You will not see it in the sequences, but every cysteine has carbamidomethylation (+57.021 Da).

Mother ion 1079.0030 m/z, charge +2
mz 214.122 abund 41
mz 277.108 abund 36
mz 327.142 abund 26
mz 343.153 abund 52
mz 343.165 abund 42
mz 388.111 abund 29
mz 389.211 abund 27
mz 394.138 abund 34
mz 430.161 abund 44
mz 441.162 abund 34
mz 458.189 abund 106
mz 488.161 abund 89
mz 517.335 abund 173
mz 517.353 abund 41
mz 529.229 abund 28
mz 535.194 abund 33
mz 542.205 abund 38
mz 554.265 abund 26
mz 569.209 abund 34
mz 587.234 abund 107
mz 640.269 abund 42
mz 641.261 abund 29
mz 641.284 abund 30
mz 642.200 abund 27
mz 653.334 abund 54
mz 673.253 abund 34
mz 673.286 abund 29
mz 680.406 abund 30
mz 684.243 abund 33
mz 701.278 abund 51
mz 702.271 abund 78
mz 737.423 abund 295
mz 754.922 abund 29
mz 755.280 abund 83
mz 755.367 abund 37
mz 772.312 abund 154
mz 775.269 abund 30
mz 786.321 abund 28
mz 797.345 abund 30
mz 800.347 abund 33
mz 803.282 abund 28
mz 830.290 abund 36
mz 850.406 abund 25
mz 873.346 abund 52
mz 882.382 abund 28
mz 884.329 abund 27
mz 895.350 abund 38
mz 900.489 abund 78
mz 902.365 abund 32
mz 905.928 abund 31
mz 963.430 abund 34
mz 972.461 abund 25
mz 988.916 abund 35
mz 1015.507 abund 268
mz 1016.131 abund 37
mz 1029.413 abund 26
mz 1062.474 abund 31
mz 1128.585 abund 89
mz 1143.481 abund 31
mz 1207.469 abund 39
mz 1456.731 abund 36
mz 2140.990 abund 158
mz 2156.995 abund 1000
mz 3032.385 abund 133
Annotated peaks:
| m/z | ion |
|---|---|
| 517.335 | y5+ |
| 680.406 | y6+ +Y |
| 737.423 | y7+ +G |
| 900.489 | y8+ +Y |
| 1015.507 | y9+ +D |
| 1128.585 | y10+ +I |
| 1456.731 | y13+ +AEQ |
| 850.406 | y15++ +EN |
| 972.461 | y17++ +ED |
| 214.122 | b2+ +VN |
| 343.165 | b3+ +E |
| 458.189 | b4+ +D |
| 587.234 | b5+ +E |
| 701.278 | b6+ +N |
| 772.312 | b7+ +A |
| 1029.413 | b9+ +EQ |
| 963.430 | y17-H2O++ |
| 441.162 | b4-NH3+ |
| 569.209 | b5-H2O+ |
| 684.243 | b6-NH3+ |
| 755.280 | b7-NH3+ |
| 884.329 | b8-NH3+ |
| 673.286 | a6+ |
| 2156.995 | precursor+ |
| 430.161 | internal DENA |
| 488.161 | internal NEDE |
Assignment: VNEDENAEQIDYGYGLVTK
Probability: 99%
Alternative assignments: none
Formula: C93H141N23O36 | Calculated monoisotopic mass: 2155.9910 Da | Bonds covered: 12 of 18 | Protein match: Lanosterol 14-alpha demethylase erg11 (erg11, Q09736) | Species: Schizosaccharomyces pombe | Neutral mass: 2155.991 Da

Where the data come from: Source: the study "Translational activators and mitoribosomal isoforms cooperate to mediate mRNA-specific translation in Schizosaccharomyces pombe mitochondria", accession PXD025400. Sample species: Schizosaccharomyces pombe 927. The sample: material: mitochondria; extract: anti-cMyc immunoprecipitate. The sample was digested using trypsin. Acquisition instrument: timsTOF Pro.